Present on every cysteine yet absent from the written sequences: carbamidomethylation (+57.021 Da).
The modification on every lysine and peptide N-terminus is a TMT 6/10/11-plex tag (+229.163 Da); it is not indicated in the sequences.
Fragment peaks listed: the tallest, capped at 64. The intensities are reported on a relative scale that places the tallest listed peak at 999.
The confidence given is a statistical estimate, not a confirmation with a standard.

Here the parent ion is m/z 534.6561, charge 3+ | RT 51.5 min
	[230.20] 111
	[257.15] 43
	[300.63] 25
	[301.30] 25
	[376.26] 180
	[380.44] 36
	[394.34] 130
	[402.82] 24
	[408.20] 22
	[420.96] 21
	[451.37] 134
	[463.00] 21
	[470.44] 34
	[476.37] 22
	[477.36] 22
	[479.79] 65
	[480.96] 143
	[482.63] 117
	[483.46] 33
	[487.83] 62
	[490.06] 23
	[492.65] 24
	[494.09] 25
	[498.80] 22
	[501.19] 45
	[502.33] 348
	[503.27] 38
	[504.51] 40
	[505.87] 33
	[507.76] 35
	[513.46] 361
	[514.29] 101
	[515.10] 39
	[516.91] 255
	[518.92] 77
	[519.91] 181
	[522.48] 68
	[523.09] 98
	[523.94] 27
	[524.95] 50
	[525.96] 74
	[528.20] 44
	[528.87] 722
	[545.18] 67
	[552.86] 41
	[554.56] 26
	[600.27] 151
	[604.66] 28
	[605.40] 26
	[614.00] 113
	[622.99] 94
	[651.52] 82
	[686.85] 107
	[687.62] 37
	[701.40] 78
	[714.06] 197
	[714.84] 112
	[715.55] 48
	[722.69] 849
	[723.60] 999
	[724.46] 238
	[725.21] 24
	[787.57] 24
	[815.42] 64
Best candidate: AKENTSHK (almost certain, 99%)
Mods: only the fixed ones | Precursor mass error: -2.5 ppm | Bonds covered: 6 of 7 | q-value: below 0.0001 | Measured neutral mass: 1600.946 Da | Order taken from the database: K2-E3
Annotated peaks: [(376.26, "y1+"), (394.34, "b3++"), (451.37, "b4++"), (513.46, "y2+"), (514.29, "y2+ iso1"), (528.87, "precursor-H2O+++"), (600.27, "y3+"), (614.00, "b7++"), (651.52, "y7++"), (701.40, "y4+"), (787.57, "b3+"), (815.42, "y5+")]

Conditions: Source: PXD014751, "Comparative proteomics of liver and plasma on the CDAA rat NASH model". The sample originates from Rattus norvegicus. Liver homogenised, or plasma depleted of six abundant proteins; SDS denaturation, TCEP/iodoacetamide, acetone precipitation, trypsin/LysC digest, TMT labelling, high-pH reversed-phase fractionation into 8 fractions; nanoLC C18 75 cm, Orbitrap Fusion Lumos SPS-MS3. Conditions of this sample: strain: Han Wistar (RjHan:WI); time: 12 weeks on diet; diet: CDAA and CSAA animals mixed in one TMT plex. Proteins were proteolysed with trypsin. These are CID spectra acquired on Orbitrap Fusion Lumos. The fragment scans are low resolution (about ±0.5 m/z).